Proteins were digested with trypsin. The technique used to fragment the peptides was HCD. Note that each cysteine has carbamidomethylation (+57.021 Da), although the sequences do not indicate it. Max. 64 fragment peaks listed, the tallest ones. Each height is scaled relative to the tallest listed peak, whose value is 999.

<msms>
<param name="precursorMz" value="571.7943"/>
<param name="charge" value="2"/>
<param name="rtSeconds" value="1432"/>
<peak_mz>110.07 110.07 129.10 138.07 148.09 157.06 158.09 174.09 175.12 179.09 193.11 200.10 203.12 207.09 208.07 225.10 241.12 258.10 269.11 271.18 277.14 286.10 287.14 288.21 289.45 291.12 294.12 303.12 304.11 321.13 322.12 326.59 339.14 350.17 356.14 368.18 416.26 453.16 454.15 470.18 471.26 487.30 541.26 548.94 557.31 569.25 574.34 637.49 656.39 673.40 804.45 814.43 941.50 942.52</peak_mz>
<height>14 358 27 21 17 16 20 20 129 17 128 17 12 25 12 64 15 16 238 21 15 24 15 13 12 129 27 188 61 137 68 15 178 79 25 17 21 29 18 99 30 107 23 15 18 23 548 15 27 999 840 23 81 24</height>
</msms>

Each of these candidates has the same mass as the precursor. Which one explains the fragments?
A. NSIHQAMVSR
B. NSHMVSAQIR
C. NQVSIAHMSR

B

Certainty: very strong
Interpreted peaks: 110.07 imm. H; 158.09 y1-NH3; 174.09 a2; 175.12 y1; 200.10 int AQ; 207.09 int SH-H2O; 225.10 int SH; 241.12 int HM-CO; 269.11 int HM; 271.18 y2-NH3; 287.14 int SAQ; 288.21 y2; 321.13 b3-H2O; 322.12 b3-NH3; 339.14 b3; 356.14 int SHM; 368.18 int HMV; 416.26 y3; 453.16 b4-NH3; 470.18 b4; 471.26 y8²⁺; 487.30 y4; 541.26 a5; 557.31 y5-NH3; 569.25 b5; 574.34 y5; 673.40 y6; 804.45 y7; 941.50 y8